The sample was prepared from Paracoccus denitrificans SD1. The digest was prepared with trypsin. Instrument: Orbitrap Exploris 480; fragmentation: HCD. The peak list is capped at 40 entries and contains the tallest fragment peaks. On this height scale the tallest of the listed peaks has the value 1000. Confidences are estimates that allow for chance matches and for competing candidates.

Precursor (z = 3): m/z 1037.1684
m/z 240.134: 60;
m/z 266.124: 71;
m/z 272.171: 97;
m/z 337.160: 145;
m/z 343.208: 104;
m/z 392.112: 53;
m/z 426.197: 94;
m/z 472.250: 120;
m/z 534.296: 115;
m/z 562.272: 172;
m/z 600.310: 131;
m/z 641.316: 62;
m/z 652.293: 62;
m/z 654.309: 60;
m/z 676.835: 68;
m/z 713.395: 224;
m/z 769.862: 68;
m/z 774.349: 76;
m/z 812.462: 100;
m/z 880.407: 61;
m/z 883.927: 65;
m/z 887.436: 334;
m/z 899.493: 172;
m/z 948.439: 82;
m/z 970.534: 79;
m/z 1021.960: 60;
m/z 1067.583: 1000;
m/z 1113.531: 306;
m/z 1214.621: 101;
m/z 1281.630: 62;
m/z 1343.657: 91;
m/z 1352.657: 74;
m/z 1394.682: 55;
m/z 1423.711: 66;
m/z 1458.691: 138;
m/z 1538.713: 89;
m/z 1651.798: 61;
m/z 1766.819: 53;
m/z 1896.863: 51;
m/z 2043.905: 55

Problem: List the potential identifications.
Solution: AGHAPQPDLPEPAAADLDEM[Oxidation]PASVLQEARP
Confidence: 0.99

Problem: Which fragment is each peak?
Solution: 1067.583: y10, 887.436: b9, 1113.531: b11, 713.395: y6, 562.272: b6, 899.493: y8, 337.160: b4, 1458.691: y13, 600.310: y5, 472.250: y4, 534.296: y10++, 343.208: y3, 1214.621: y11, 812.462: y7, 272.171: y2, 426.197: int PAAAD, 1343.657: y12, 1538.713: b16, 948.439: b19++, 970.534: y9, 774.349: b8, 1352.657: b14, 266.124: b3, 676.835: b14++, 769.862: b16++, 1423.711: b15, 883.927: b18++, 1281.630: b13, 641.316: b13++, 1651.798: b17, 240.134: int PAA, 1021.960: b20++, 1394.682: y13-CH4SO, 1766.819: b18, 392.112: int DEM[Oxidation]

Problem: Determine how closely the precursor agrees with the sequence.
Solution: The expected m/z is 1037.1680, making the error +0.4 ppm.

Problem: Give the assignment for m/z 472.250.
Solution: m/z 472.250 is labelled y4, which refers to the last 4 residues (EARP), charge 1+.